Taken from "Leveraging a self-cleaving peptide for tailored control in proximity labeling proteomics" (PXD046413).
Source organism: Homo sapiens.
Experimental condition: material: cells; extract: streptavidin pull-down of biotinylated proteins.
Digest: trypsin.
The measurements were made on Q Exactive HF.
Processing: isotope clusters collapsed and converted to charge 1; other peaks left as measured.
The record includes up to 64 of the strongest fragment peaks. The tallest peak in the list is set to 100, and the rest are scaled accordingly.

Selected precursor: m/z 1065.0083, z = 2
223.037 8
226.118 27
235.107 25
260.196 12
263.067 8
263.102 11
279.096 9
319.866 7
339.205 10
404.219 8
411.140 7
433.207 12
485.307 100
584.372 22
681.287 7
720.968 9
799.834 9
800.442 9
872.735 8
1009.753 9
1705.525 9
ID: DFLGFM(ox)DTDSALSEVPQLK
Match confidence: probable, 90%
Modified residues: oxidation on M6; Molecular formula: C94H145N21O33S; Calculated monoisotopic mass: 2128.0034 Da; Error: -0.7 ppm; Share of listed intensity explained: 69%; Bonds covered: 6 of 18; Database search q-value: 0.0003; Observed mass: 2128.002 Da; Residues whose order the peaks leave open: D1-F2, L3-G4, F5-L12, S13-E14, P16-Q17, L18-K19
Annotated peaks:
| m/z | ion |
|---|---|
| 226.118 | int PQ |
| 235.107 | a2 |
| 260.196 | y2 |
| 263.067 | int M(ox)D |
| 263.102 | b2 |
| 433.207 | b4 |
| 485.307 | y4 |
| 584.372 | y5 |
| 800.442 | y7 |